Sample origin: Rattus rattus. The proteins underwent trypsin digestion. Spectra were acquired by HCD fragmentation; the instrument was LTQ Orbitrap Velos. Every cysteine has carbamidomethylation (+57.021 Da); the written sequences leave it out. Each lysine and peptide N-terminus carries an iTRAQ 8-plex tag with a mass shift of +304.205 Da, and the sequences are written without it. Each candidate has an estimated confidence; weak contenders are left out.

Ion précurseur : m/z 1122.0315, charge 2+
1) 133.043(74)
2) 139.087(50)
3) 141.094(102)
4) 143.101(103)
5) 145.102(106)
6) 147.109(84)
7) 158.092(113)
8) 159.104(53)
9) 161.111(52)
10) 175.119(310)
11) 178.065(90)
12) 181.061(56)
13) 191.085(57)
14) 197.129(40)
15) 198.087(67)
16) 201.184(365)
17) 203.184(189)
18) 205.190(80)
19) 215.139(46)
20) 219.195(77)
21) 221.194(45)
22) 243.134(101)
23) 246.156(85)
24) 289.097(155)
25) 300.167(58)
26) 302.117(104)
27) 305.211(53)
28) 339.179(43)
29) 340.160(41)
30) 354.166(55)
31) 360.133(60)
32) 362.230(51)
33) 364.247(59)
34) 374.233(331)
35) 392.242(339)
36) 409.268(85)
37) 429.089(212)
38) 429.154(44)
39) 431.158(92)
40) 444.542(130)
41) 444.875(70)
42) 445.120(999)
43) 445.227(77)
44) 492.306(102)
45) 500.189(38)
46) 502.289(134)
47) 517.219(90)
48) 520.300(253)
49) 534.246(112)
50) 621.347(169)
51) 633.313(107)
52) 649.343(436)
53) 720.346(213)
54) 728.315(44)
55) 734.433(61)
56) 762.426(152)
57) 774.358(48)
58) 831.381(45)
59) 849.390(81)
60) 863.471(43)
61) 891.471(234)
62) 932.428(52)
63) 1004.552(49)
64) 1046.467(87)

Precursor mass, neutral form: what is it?
From (m/z − 1.00728) × 2 we get 2242.048 Da.

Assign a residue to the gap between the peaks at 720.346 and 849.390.
The spacing comes out at 129.044. That corresponds to glutamate (E), residue mass 129.043.

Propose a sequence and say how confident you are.
1) SQELELENM(ox)ESVCQAR [near certain]

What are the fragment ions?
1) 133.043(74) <Imm-C(cam)>
2) 139.087(50) <unassigned>
3) 141.094(102) <unassigned>
4) 143.101(103) <unassigned>
5) 145.102(106) <unassigned>
6) 147.109(84) <unassigned>
7) 158.092(113) <y1-NH3>
8) 159.104(53) <unassigned>
9) 161.111(52) <unassigned>
10) 175.119(310) <y1>
11) 178.065(90) <unassigned>
12) 181.061(56) <unassigned>
13) 191.085(57) <unassigned>
14) 197.129(40) <unassigned>
15) 198.087(67) <unassigned>
16) 201.184(365) <unassigned>
17) 203.184(189) <unassigned>
18) 205.190(80) <unassigned>
19) 215.139(46) <unassigned>
20) 219.195(77) <unassigned>
21) 221.194(45) <unassigned>
22) 243.134(101) <unassigned>
23) 246.156(85) <y2>
24) 289.097(155) <unassigned>
25) 300.167(58) <unassigned>
26) 302.117(104) <unassigned>
27) 305.211(53) <cleaved tag>
28) 339.179(43) <unassigned>
29) 340.160(41) <unassigned>
30) 354.166(55) <unassigned>
31) 360.133(60) <internal CQA>
32) 362.230(51) <unassigned>
33) 364.247(59) <a1>
34) 374.233(331) <unassigned>
35) 392.242(339) <b1>
36) 409.268(85) <unassigned>
37) 429.089(212) <unassigned>
38) 429.154(44) <unassigned>
39) 431.158(92) <unassigned>
40) 444.542(130) <unassigned>
41) 444.875(70) <unassigned>
42) 445.120(999) <unassigned>
43) 445.227(77) <unassigned>
44) 492.306(102) <a2>
45) 500.189(38) <unassigned>
46) 502.289(134) <b2-H2O>
47) 517.219(90) <y4-NH3>
48) 520.300(253) <b2>
49) 534.246(112) <y4>
50) 621.347(169) <a3>
51) 633.313(107) <y5>
52) 649.343(436) <b3>
53) 720.346(213) <y6>
54) 728.315(44) <unassigned>
55) 734.433(61) <a4>
56) 762.426(152) <b4>
57) 774.358(48) <unassigned>
58) 831.381(45) <y7-H2O>
59) 849.390(81) <y7>
60) 863.471(43) <a5>
61) 891.471(234) <b5>
62) 932.428(52) <y8-CH4SO>
63) 1004.552(49) <b6>
64) 1046.467(87) <y9-CH4SO>

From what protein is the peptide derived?
Nesprin-2 (Syne2, A0A8I5ZNW6, Rattus norvegicus), residues 1924 to 1939.

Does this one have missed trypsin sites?
Zero missed sites.

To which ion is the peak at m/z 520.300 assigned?
m/z 520.300 is assigned as b2, that is, the first 2 residues (SQ), charge 1+.

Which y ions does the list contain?
y1, y2, y4, y5, y6 and y7.